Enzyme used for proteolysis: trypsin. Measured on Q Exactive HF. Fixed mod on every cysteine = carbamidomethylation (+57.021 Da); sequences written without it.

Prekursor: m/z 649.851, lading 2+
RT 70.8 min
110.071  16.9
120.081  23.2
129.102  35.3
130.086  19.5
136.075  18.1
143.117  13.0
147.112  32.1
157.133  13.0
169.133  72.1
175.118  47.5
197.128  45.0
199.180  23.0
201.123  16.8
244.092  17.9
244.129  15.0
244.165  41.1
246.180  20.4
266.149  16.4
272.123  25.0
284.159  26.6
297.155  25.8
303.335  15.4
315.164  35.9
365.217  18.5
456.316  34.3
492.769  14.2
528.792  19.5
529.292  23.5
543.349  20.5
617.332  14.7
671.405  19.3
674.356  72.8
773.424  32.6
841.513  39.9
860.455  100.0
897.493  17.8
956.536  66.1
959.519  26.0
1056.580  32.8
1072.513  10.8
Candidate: AN[Deamidated]GVDGLQSPIVK
Est. probability: 0.98
Cleavages seen: 8 of 12
Measured neutral mass: 1297.687 Da
Annotation:
110.071  16.9 (none)
120.081  23.2 (none)
129.102  35.3 (y1-H2O)
130.086  19.5 (y1-NH3)
136.075  18.1 (none)
143.117  13.0 (none)
147.112  32.1 (y1)
157.133  13.0 (none)
169.133  72.1 (none)
175.118  47.5 (none)
197.128  45.0 (none)
199.180  23.0 (none)
201.123  16.8 (none)
244.092  17.9 (b3)
244.129  15.0 (none)
244.165  41.1 (none)
246.180  20.4 (y2)
266.149  16.4 (none)
272.123  25.0 (N[Deamidated]GV internal)
284.159  26.6 (none)
297.155  25.8 (none)
303.335  15.4 (none)
315.164  35.9 (none)
365.217  18.5 (none)
456.316  34.3 (y4)
492.769  14.2 (none)
528.792  19.5 (none)
529.292  23.5 (none)
543.349  20.5 (y5)
617.332  14.7 (none)
671.405  19.3 (y6)
674.356  72.8 (none)
773.424  32.6 (none)
841.513  39.9 (y8)
860.455  100.0 (none)
897.493  17.8 (none)
956.536  66.1 (y9)
959.519  26.0 (none)
1056.580  32.8 (none)
1072.513  10.8 (none)